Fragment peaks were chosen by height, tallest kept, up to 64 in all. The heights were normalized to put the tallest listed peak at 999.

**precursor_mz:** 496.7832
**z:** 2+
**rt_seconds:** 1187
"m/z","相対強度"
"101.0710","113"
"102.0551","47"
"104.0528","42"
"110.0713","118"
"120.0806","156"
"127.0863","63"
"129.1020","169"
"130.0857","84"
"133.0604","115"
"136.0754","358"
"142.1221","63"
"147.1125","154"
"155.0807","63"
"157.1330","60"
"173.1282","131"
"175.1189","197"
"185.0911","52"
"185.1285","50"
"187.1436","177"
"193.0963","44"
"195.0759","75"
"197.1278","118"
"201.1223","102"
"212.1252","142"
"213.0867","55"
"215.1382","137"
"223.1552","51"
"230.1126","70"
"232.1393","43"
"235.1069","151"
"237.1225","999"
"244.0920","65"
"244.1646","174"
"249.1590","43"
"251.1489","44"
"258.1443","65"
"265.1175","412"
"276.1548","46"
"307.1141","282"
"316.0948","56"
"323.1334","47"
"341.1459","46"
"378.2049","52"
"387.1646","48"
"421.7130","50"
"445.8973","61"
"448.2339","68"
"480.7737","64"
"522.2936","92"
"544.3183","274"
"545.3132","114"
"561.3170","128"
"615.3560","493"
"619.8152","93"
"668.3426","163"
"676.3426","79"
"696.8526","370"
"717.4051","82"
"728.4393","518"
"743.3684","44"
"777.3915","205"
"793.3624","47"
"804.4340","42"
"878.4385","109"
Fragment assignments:
m/z 175.1189: y1 +R
m/z 544.3183: y5
m/z 615.3560: y6 +A
m/z 728.4393: y7 +L
m/z 265.1175: b2 +TY
m/z 378.2049: b3 +L
m/z 237.1225: a2
m/z 101.0710: imm(Q)
m/z 136.0754: imm(Y)
Assignment: TYLAGQIAR
Match confidence: good
Mods: none | Precursor error: +6.8 ppm | Bond coverage: 4 of 8 | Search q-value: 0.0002 | Taxon: Homo sapiens | Precursor neutral mass: 991.552 Da | Stretches of unproven order: T1-Y2, G5-A8

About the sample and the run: The sample material stems from Homo sapiens. Sample details: strain: HEK293T; material: cell lysate; extract: anti-FLAG immunoprecipitate, 3×FLAG peptide eluate; time: 48 h after transfection. Proteins were proteolysed with trypsin. Acquisition details: instrument Q Exactive HF, fragmentation HCD.